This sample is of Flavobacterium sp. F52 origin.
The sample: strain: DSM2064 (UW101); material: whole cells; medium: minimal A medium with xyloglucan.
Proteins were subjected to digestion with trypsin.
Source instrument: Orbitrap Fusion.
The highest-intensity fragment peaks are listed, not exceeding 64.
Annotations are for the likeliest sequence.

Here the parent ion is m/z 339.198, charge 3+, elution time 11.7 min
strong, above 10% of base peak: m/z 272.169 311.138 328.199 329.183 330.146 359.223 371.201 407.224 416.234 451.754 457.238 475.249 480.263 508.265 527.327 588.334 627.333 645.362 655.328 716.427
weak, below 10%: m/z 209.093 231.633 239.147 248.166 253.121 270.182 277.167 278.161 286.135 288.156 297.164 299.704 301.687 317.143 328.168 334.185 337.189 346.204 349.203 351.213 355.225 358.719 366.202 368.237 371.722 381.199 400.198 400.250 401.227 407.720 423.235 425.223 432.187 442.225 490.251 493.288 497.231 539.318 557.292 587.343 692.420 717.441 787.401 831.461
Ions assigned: 346.20 (y3), 475.25 (y4), 588.33 (y5), 716.43 (y6), 358.72 (y6^2+), 831.46 (y7), 416.23 (y7^2+), 451.75 (y8^2+), 328.20 (y3-H2O), 329.18 (y3-NH3), 457.24 (y4-H2O), 407.22 (y7-H2O^2+), 407.72 (y7-NH3^2+)
Top hit: IADKIEQAK, probability 0.99
Share of listed intensity explained: 37% | Bond coverage: 6 of 8 | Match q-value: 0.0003 | Neutral mass: 1014.572 Da | Order not shown by the fragments: Q7-K9